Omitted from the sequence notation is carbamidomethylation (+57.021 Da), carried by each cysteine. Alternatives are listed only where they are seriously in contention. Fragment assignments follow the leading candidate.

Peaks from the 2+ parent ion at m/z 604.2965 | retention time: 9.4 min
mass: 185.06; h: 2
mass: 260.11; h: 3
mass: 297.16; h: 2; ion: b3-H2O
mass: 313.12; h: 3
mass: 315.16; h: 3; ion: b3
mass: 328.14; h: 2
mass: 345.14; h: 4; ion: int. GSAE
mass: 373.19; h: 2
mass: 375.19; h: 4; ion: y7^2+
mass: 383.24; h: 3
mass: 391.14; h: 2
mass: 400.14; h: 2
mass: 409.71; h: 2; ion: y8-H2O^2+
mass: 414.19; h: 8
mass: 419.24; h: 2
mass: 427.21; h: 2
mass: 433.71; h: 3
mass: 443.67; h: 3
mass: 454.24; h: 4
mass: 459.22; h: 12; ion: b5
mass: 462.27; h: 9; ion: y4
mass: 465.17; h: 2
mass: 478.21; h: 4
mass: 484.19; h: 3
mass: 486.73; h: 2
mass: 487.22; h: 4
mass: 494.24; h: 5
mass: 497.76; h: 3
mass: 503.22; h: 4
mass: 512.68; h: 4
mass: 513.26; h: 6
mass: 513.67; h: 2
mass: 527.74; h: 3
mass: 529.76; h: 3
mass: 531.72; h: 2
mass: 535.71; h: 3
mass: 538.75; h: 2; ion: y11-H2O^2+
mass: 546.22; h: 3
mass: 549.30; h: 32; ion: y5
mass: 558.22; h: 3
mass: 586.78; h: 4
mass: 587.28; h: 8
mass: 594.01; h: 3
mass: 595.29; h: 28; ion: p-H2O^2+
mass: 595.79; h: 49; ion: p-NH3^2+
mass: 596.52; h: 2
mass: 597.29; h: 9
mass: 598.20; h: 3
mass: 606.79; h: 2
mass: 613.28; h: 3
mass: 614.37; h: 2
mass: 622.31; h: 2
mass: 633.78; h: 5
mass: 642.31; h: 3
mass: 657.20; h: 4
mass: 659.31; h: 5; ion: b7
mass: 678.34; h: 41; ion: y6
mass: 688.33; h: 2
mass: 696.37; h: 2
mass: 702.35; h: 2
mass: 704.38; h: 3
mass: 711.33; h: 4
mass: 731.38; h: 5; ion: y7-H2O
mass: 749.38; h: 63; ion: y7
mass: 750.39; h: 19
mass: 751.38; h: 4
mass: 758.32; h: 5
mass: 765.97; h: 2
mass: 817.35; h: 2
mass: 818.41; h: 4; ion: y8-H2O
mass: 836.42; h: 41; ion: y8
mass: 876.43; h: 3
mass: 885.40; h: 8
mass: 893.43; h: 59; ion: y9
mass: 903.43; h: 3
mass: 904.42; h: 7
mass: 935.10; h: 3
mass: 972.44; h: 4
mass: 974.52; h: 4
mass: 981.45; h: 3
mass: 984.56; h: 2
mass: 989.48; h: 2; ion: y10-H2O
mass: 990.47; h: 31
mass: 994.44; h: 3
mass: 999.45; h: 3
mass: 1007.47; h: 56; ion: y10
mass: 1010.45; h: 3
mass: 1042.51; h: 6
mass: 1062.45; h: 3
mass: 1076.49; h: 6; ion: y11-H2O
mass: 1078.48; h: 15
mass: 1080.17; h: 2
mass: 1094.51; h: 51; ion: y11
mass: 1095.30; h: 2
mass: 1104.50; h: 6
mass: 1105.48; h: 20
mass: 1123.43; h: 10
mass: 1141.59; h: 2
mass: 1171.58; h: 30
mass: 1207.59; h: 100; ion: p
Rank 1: LSNGSAESSLSR (firm)
PTMs: none | Share of listed intensity explained: 61% | Cleavages seen: 8 of 11 | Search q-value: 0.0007 | Observed mass: 1206.578 Da | Order not shown by the fragments: S9-R12

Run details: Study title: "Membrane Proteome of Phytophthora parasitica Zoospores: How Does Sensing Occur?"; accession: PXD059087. The biological source of the sample is Phytophthora nicotianae. Recorded for this sample: material: zoospore cell body membrane fraction; time: zoospore stage; medium: V8 liquid medium, then 2% water agar for 7 days, zoospores released in water; extract: membrane-enriched (Mem-PER), SDS-PAGE gel band in-gel tryptic digest. Enzyme used for proteolysis: trypsin. Measured on timsTOF Pro.